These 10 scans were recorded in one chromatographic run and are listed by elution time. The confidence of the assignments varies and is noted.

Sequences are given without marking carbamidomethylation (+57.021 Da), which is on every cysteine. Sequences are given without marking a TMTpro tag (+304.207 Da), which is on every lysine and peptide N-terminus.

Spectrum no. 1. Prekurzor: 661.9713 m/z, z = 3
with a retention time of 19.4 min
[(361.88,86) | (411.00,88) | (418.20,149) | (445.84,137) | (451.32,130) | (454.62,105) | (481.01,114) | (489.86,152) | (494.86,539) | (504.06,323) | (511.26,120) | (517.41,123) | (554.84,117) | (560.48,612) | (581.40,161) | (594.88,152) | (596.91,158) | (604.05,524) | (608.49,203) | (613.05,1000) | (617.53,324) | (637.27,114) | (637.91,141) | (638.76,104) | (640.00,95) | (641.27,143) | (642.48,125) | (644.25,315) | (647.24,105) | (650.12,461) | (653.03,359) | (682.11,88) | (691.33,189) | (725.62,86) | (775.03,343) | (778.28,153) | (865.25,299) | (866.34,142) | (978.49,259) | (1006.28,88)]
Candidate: S[+79.9663]GSGM[+15.9949]SVISSSSVDQR 0.45; alternatively SGS[+79.9663]GM[+15.9949]SVISSSSVDQR 0.35; alternatively SGSGM[+15.9949]S[+79.9663]VISSSSVDQR 0.10
Too few site-determining ions to place the modification firmly.
Assignments, taking the likeliest candidate: y3 +DQR = 418.20, y6 +SSV = 691.33, y7 +S = 778.28, y8 +S = 865.25, y9 +I = 978.49, y9^2 = 489.86, b7 = 1006.28, b8^2 +I = 560.48, b9^2 +S = 604.05, b9-H3PO4^2 = 554.84, b9-H2O^2 = 594.88, b13-H2O^2 = 775.03, b8-H3PO4^2 or b2-H2O = 511.26, b10^2 or y12-H2O^2 = 647.24, y8 iso1 = 866.34

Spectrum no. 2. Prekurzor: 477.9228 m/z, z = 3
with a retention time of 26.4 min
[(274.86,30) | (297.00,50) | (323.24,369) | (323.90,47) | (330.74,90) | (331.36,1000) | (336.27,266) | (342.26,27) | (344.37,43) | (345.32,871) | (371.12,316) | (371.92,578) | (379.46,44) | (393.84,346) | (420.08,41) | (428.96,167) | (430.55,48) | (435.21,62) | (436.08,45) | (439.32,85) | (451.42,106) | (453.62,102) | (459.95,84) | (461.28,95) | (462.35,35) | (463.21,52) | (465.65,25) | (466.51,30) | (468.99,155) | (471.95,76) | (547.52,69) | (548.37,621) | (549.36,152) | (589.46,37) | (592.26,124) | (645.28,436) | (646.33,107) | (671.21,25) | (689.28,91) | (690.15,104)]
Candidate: S[+79.9663]MSPPPK 0.55; alternatively SMS[+79.9663]PPPK 0.40
Too few site-determining ions to place the modification firmly.
Assignments, taking the likeliest candidate: y1 +K = 451.42, y2 +P = 548.37, y3 +P = 645.28, y3^2 = 323.24, y4^2 +P = 371.92, b3 +S[+79.9663]MS = 690.15, b3-H3PO4 = 592.26, b4-H3PO4 = 689.28, b4-H3PO4^2 = 345.32, b5-H3PO4^2 or b4^2 = 393.84, y2 iso1 = 549.36, y3 iso1 = 646.33

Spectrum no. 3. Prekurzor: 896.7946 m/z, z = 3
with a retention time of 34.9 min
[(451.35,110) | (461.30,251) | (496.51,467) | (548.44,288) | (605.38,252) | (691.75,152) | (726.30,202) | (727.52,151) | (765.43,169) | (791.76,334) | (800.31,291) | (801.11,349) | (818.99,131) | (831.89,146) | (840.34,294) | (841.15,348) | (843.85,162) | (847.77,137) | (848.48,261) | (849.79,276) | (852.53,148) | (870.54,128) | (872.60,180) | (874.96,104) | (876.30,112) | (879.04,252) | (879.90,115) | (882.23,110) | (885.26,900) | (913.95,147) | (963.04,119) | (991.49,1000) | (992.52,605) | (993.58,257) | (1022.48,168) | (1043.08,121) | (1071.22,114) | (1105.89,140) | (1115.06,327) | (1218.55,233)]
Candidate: RPSVTQGTGLS[+79.9663]TQPECGPK 0.45; alternatively RPSVTQGTGLST[+79.9663]QPECGPK 0.15; alternatively RPS[+79.9663]VTQGTGLSTQPECGPK 0.10; alternatively RPSVTQGT[+79.9663]GLSTQPECGPK 0.10
Too few site-determining ions to place the modification firmly.
Assignments, taking the likeliest candidate: y1 +K = 451.35, y2 +P = 548.44, y3 +G = 605.38, y4 +C = 765.43, y6 +PE = 991.49, y6^2 = 496.51, b1 +R = 461.30, b17^2 = 1071.22, y16^2 or b17-H3PO4^2 = 1022.48, y6 iso1 = 992.52

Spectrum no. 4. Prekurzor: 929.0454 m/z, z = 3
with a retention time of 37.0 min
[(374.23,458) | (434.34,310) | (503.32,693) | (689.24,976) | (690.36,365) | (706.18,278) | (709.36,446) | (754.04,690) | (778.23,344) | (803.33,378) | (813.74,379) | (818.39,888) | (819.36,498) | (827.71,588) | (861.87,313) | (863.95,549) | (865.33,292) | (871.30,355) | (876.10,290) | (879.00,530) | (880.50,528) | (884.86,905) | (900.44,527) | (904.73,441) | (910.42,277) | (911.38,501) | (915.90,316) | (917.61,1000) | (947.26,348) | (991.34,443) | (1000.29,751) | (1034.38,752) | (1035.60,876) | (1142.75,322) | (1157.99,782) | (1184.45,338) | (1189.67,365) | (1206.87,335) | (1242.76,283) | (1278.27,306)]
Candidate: ETQDSGS[+79.9663]GNDDGGFSEEWEAQR 0.70; alternatively ETQDS[+79.9663]GSGNDDGGFSEEWEAQR 0.20; alternatively ETQDSGSGNDDGGFS[+79.9663]EEWEAQR 0.05
Too few site-determining ions to place the modification firmly.
Assignments, taking the likeliest candidate: y3 +AQR = 374.23, y4 +E = 503.32, y5 +W = 689.24, y6 +E = 818.39, y7 +E = 947.26, y8 +S = 1034.38, y12^2 = 706.18, b1 +E = 434.34, b4 +TQD = 778.23, b5 +S = 865.33, b14^2 = 876.10, b19^2 = 1206.87, b13-H3PO4^2 = 754.04, y5 iso1 = 690.36, y6 iso1 = 819.36

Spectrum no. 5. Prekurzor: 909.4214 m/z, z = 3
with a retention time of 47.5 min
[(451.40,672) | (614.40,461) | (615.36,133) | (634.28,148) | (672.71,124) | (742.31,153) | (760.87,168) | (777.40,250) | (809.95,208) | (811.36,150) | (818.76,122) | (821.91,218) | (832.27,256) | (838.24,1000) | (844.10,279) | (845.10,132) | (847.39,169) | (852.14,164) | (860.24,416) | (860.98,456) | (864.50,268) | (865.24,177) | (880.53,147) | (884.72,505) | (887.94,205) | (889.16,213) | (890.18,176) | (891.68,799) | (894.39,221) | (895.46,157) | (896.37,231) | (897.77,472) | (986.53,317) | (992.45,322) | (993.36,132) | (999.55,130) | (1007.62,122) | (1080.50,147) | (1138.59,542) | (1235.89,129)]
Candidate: TGSNISGASS[+79.9663]DVS[+79.9663]LDEQYK 0.45; alternatively TGSNISGAS[+79.9663]SDVS[+79.9663]LDEQYK 0.30; alternatively TGSNISGAS[+79.9663]S[+79.9663]DVSLDEQYK 0.10
Too few site-determining ions to place the modification firmly.
Assignments, taking the likeliest candidate: y1 +K = 451.40, y2 +Y = 614.40, y3 +Q = 742.31, y5 +DE = 986.53, b5 = 777.40, b6 +S = 864.50, b18^2 = 1138.59, y12-H2O^2 = 894.39, b6-NH3 = 847.39, b14-H3PO4^2 = 821.91, y7^2 or y8-H3PO4^2 = 634.28, y2 iso1 = 615.36

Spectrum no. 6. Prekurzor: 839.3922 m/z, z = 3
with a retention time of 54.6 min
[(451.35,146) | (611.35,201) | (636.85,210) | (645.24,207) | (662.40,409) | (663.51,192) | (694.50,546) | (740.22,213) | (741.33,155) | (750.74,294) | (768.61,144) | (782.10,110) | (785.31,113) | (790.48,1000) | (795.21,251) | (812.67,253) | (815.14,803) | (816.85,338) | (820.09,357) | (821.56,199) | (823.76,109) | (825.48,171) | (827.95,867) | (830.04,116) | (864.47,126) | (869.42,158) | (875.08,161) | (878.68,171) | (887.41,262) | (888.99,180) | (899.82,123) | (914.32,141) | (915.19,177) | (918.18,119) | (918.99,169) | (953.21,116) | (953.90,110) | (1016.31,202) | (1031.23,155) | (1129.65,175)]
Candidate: NIY[+79.9663]SHSGEDIEFECK 0.35; alternatively NIYS[+79.9663]HSGEDIEFECK 0.30; alternatively NIYSHS[+79.9663]GEDIEFECK 0.30
Too few site-determining ions to place the modification firmly.
Assignments, taking the likeliest candidate: y1 +K = 451.35, y2 +C = 611.35, y3 +E = 740.22, y4 +F = 887.41, y5 +E = 1016.31, y6 +I = 1129.65, y11^2 = 827.95, y13^3 +Y[+79.9663]S = 662.40, b8^2 = 636.85, b9^2 +D = 694.50, b11^2 +IE = 815.14, b12^2 +F = 888.99, b13^2 +E = 953.90, y4-H2O = 869.42

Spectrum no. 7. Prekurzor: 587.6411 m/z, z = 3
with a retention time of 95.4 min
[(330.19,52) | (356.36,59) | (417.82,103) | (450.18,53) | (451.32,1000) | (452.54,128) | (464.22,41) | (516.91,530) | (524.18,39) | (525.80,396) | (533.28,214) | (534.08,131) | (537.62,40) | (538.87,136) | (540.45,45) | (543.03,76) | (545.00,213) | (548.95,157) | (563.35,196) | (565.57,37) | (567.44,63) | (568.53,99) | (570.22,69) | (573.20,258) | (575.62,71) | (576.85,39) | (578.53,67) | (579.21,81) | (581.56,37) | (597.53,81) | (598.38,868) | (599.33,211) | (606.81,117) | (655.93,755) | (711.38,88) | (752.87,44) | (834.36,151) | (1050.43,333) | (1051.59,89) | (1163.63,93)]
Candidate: NS[+79.9663]TFSELFK 0.70; alternatively NST[+79.9663]FSELFK 0.25
Too few site-determining ions to place the modification firmly.
Assignments, taking the likeliest candidate: y1 +K = 451.32, y2 +F = 598.38, y3 +L = 711.38, y3^2 = 356.36, y5^2 +SE = 464.22, b4 = 834.36, b4^2 = 417.82, b6 +SE = 1050.43, b6^2 = 525.80, b7 +L = 1163.63, b8^2 +F = 655.93, b6-H2O^2 = 516.91, b7-H3PO4^2 = 533.28, b7-H2O^2 = 573.20, b8-H3PO4^2 = 606.81, y2 iso1 = 599.33, b6 iso1 = 1051.59

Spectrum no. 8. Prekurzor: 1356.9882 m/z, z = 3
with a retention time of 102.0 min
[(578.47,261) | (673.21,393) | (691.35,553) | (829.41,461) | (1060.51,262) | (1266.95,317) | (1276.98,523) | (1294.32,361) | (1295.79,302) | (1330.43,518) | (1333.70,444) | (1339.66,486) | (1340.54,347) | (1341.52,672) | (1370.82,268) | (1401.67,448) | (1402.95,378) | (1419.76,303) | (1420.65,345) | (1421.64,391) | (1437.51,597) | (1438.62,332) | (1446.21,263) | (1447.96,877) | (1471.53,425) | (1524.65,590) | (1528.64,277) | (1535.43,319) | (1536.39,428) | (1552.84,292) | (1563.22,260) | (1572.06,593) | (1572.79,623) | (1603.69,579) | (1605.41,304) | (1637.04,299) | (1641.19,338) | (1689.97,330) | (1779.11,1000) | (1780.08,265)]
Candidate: SSVLPSALTTSAPSSAVSVVSSVDPTHASDTGGES[+79.9663]PGSR 0.70; alternatively SSVLPSALTTSAPSSAVSVVSSVDPTHASDTGGESPGS[+79.9663]R 0.10
Too few site-determining ions to place the modification firmly.
Assignments, taking the likeliest candidate: y15 = 1535.43, y26^2 = 1276.98, y34^2 = 1641.19, y35^2 +P = 1689.97, b3 +SSV = 578.47, b4 +L = 691.35, b12 = 1419.76, b14 +PS = 1603.69, b30^2 = 1572.06, y9-H3PO4 = 829.41, y15-H3PO4 = 1437.51, y30-H2O^2 = 1446.21, b30-H2O^2 or b30-NH3^2 = 1563.22

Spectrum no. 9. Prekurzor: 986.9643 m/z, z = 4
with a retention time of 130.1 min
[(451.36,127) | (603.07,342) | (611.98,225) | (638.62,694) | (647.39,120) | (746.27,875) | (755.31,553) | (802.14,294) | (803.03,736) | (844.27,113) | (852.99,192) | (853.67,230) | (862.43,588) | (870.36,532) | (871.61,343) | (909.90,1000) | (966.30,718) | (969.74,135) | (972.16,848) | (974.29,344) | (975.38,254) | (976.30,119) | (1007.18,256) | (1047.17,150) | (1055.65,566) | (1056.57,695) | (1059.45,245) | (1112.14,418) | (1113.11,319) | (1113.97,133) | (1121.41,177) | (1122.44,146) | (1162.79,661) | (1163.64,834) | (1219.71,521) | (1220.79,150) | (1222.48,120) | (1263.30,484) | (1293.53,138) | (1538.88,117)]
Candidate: YFDDEFTAQSITIT[+79.9663]PPDRYDSLDPLELDQR 0.30; alternatively YFDDEFTAQSITITPPDRYDS[+79.9663]LDPLELDQR 0.30; alternatively YFDDEFTAQSITITPPDRY[+79.9663]DSLDPLELDQR 0.20; alternatively YFDDEFTAQS[+79.9663]ITITPPDRYDSLDPLELDQR 0.10
Too few site-determining ions to place the modification firmly.
Assignments, taking the likeliest candidate: y7 = 870.36, y17^2 = 1055.65, y18^2 +I = 1112.14, y19^2 +T = 1162.79, b5 = 974.29, b6 +F = 1121.41, b7 +T = 1222.48, b8 +A = 1293.53, b8^2 = 647.39, b17^2 = 1163.64, b5 iso1 = 975.38, b6 iso1 = 1122.44

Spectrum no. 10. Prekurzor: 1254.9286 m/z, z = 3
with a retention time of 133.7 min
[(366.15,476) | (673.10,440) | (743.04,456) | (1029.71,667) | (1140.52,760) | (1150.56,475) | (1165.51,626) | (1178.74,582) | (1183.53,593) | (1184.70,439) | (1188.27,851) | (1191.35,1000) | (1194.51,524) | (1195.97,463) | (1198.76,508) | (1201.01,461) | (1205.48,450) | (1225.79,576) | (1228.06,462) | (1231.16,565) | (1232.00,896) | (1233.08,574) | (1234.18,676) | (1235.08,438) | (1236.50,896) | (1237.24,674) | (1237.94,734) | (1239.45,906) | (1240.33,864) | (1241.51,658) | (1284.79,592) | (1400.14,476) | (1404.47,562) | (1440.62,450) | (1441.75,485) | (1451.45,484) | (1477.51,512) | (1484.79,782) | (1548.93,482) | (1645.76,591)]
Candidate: SGHLGSGEGGNGGLPFAACSPPS[+79.9663]PSALIQELEER 0.45; alternatively SGHLGSGEGGNGGLPFAACS[+79.9663]PPSPSALIQELEER 0.10
Too few site-determining ions to place the modification firmly.
Assignments, taking the likeliest candidate: y11 = 1284.79, y13 +PS[+79.9663] = 1548.93, y14 +P = 1645.76, y20^2 = 1140.52, b14 = 1484.79, b14^2 = 743.04, b23-H3PO4^2 = 1191.35, y8 or b8 = 1029.71

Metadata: Organism of origin: Mus musculus. Sample details: strain: Collaborative Cross strains (mixed in multiplex); material: kidney; treatment: fasted 6 hours; extract: Fe-NTA phosphopeptide enrichment; multiplexed samples: male and female mice of 58 Collaborative Cross strains plus pooled reference. Protease for the digest: trypsin. Ions fragmented via CID. MS2 resolution: low (0.5 m/z tolerance).